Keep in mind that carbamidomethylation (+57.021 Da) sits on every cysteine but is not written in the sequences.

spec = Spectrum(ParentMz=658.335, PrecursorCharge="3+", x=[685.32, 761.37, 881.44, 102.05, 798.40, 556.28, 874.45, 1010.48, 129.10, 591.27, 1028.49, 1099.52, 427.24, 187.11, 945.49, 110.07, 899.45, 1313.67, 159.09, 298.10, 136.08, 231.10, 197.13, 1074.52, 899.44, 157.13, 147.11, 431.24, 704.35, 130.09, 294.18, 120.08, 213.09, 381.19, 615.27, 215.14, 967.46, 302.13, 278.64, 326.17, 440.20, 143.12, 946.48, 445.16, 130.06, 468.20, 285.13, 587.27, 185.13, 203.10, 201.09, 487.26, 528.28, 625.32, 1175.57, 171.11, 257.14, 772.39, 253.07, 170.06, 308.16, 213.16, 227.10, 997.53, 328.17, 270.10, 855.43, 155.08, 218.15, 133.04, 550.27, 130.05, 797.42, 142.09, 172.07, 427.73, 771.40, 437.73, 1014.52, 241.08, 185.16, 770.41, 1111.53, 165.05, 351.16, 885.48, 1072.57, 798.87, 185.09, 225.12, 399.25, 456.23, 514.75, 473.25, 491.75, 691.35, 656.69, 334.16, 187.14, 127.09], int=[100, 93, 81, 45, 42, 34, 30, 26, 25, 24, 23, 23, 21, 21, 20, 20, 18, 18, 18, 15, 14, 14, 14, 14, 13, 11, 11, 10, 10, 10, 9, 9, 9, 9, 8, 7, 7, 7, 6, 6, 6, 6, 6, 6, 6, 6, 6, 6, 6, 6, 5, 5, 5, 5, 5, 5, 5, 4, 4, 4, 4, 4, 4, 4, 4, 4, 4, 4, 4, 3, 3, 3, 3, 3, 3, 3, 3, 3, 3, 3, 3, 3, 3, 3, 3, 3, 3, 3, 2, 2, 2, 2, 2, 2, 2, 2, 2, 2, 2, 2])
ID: no confident match
Observed mass: 1971.983 Da

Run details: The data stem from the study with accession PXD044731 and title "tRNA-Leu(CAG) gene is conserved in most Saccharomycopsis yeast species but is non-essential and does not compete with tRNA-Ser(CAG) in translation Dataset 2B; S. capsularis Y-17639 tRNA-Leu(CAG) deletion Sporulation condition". The biological source of the sample is Saccharomycopsis capsularis. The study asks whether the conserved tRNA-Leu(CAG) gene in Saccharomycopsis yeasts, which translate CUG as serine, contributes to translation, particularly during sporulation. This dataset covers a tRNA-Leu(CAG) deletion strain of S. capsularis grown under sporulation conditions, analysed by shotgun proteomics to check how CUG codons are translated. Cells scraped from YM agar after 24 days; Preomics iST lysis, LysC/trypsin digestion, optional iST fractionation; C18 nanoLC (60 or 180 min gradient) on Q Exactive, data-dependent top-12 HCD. Experimental condition: strain: NRRL Y-17639; genotype: tRNA-Leu(CAG) deletion; material: cells; treatment: sporulation condition; medium: YM agar; time: 24 days at 25 °C. Peptides were produced with trypsin as the protease. The instrument used was Q Exactive. Peaks come from MaxQuant's processed lists, in which most multiply charged fragments are given as 1+.